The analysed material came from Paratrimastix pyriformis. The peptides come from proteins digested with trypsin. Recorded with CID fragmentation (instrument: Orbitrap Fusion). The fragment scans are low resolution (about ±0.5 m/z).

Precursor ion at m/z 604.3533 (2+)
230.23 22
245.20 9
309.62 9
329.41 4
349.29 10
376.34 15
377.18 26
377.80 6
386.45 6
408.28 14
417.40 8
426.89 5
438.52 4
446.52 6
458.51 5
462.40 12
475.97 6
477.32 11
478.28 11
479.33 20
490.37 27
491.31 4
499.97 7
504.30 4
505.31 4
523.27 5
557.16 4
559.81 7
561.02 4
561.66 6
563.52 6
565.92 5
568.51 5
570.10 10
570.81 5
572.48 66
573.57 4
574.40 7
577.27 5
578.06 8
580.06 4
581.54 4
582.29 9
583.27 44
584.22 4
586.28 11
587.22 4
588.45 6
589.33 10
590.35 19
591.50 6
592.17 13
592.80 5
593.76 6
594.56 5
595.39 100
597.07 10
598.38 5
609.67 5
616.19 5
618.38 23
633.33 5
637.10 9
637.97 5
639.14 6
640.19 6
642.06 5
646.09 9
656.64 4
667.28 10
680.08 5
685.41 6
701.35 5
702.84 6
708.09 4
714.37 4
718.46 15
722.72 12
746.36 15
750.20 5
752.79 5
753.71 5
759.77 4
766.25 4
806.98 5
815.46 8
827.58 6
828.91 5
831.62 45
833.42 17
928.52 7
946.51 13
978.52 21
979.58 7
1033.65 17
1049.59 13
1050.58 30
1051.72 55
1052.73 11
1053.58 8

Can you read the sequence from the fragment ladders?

Charge 2+ and m/z 604.3533 put the neutral mass of the precursor at 1206.692 Da.

In the b series, reading runs from the N-terminus and begins at a proton (1.007):
b1 377.18: +376.17 = F with the terminal +229.16
b2 490.37: +113.19 = L/I
b3 618.38: +128.01 = Q
b4 746.36: +127.98 = Q
b5 833.42: +87.06 = S
b6 946.51: +113.09 = L/I
b7 1033.65: +87.14 = S
Taking water and the last b ion from MH+ leaves 156.04 = R

The peptide that matches is [TMT6plex]-FLQQSLSR, with a calculated mass of 1206.692 Da. The steps do not tell L from I, so the letters chosen there are not shown by the ladders.

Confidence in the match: 99%
Peak assignments: 718.46 [y6]; 831.62 [y7]; 377.18 [b1]; 490.37 [b2]; 618.38 [b3]; 746.36 [b4]; 833.42 [b5]; 946.51 [b6]; 1033.65 [b7]; 245.20 [y2-17]; 701.35 [y6-17]; 815.46 [b5-18]; 928.52 [b6-18]; 349.29 [a1]; 462.40 [a2 or y4]; 590.35 [y5 or a3]; 595.39 [precursor-18^2]; 491.31 [b2 iso1]